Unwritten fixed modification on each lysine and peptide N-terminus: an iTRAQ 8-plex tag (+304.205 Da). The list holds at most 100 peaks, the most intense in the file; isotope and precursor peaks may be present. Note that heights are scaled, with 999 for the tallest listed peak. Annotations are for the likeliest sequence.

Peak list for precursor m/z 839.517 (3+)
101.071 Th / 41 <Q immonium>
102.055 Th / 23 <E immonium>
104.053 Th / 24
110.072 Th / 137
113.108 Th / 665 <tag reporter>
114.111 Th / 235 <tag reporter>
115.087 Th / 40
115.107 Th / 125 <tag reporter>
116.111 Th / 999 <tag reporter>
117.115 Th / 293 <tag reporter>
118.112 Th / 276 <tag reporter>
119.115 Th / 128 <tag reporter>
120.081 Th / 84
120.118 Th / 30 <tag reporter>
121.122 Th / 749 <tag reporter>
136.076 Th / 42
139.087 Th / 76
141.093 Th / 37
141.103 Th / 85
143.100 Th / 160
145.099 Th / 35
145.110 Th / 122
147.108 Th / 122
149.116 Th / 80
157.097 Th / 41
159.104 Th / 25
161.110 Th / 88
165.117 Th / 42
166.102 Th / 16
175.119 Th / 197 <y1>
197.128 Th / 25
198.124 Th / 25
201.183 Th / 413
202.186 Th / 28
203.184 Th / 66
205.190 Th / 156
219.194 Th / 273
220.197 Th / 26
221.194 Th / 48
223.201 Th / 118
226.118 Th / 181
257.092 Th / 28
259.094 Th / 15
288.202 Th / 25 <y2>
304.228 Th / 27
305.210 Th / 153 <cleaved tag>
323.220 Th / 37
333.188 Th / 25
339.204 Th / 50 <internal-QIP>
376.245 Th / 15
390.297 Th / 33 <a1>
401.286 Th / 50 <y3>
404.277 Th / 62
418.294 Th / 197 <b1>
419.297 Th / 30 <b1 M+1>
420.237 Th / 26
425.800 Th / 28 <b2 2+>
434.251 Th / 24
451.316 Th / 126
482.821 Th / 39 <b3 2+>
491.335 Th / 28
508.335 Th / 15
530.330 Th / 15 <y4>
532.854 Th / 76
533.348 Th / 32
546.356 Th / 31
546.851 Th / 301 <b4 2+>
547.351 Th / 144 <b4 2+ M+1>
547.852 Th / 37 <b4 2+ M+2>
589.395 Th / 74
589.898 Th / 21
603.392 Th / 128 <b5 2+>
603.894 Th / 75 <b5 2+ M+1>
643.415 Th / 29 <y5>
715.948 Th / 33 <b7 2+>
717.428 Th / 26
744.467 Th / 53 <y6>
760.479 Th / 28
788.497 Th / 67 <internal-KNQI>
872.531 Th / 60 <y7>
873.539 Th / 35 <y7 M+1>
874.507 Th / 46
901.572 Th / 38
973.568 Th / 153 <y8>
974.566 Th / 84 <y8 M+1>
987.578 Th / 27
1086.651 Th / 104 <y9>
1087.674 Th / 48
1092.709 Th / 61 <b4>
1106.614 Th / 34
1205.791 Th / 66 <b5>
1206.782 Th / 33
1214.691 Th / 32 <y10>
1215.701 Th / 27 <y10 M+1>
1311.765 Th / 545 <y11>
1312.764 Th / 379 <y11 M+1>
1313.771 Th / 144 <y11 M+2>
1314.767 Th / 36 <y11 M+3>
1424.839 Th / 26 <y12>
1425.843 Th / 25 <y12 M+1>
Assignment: LKNQIPQITQTLEILR (confident, 99%)
Chemical formula: C99[13C]14H198N30[15N]2O31
Intensity explained: 66%
Bond coverage: 15 of 15
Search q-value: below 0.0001
Observed mass: 2515.529 Da

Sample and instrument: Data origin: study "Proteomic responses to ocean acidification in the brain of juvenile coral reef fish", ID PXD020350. Derived from Acanthochromis polyacanthus. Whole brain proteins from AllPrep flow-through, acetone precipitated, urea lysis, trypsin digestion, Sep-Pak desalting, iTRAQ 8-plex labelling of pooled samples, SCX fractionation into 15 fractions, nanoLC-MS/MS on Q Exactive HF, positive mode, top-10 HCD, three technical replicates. Sample conditions: material: whole brain; time: juvenile, 5 weeks old; extract: protein, tryptic peptides, SCX fractionated; mixed channels: control and elevated CO2 (short-term, long-term, inter-generational) for sensitive and tolerant parental phenotypes. Digestion enzyme: trypsin. Instrument | Q Exactive HF.